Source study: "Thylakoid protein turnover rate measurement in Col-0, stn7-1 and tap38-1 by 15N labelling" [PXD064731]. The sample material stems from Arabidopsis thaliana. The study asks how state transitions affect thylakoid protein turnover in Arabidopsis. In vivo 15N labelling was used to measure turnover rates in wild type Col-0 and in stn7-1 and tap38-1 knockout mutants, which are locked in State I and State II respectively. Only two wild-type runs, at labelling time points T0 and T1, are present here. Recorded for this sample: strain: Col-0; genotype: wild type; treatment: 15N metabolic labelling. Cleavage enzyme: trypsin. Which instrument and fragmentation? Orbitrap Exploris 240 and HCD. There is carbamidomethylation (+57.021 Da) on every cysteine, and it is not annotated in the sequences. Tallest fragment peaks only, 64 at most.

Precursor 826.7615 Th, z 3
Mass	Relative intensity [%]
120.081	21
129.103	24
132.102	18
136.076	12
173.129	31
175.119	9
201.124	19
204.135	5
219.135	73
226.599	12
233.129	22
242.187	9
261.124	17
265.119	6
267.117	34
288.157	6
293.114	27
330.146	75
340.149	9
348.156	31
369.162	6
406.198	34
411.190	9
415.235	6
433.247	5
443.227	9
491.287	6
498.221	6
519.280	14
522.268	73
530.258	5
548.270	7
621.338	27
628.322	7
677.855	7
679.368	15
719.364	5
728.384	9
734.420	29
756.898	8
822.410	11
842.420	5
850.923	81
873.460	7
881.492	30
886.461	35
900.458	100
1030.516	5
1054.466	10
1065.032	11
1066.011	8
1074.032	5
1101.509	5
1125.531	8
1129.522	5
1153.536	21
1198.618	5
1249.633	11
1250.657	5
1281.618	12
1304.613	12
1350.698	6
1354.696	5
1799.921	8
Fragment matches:
132.102	y1
219.135	y2
679.368	y6
293.114	b2
406.198	b3
519.280	b4
1198.618	b10
628.322	b11++
1354.696	b12
677.855	b12++
728.384	b13++
756.898	b14++
822.410	b15++
850.923	b16++
1799.921	b17
900.458	b17++
1030.516	b19++
1074.032	b20++
201.124	y2-H2O
1065.032	b20-H2O++
265.119	a2
491.287	a4
233.129	internal PY-CO
242.187	internal LK
261.124	internal PY
288.157	internal SIS
330.146	internal PYS-H2O
348.156	internal PYS
548.270	internal PYSIS
136.076	imm Y
Peptide call: YELLKPTSEHGVTGMGVPYSISI - very strong, 99%
Mods: none | Monoisotopic mass: 2477.2512 Da | Precursor mass error: +4.6 ppm | Share of listed intensity explained: 57% | Bonds covered: 15 of 22 | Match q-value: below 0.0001 | Order not fixed by the main ion series: Y1-E2, K5-H10, P18-Y19